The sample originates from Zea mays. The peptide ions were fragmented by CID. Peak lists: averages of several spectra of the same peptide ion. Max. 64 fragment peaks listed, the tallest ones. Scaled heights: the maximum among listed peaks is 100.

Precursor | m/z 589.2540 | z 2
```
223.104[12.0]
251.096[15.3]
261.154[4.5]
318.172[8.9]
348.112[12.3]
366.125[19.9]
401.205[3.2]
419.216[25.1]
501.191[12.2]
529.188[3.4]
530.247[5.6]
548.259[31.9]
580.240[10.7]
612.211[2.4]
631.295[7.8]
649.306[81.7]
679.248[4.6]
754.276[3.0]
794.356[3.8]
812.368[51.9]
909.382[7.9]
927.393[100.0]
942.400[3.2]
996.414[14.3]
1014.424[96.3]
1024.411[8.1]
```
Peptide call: YSDYTETGGGK
Confidence in the match: almost certain
Elemental formula: C50H72N12O21
Monoisotopic mass: 1176.4935 Da
Share of listed intensity explained: 96%
Cleavages seen: 8 of 10
Order taken from the database: G9-K11
Matched peaks: 261.15 = y3; 318.17 = y4; 419.22 = y5; 548.26 = y6; 649.31 = y7; 812.37 = y8; 927.39 = y9; 1014.42 = y10; 251.10 = b2; 366.13 = b3; 529.19 = b4; 401.21 = y5-H2O; 530.25 = y6-H2O; 631.30 = y7-H2O; 794.36 = y8-H2O; 909.38 = y9-H2O; 996.41 = y10-H2O; 348.11 = b3-H2O; 223.10 = a2; 501.19 = a4; 580.24 = p-H2O^2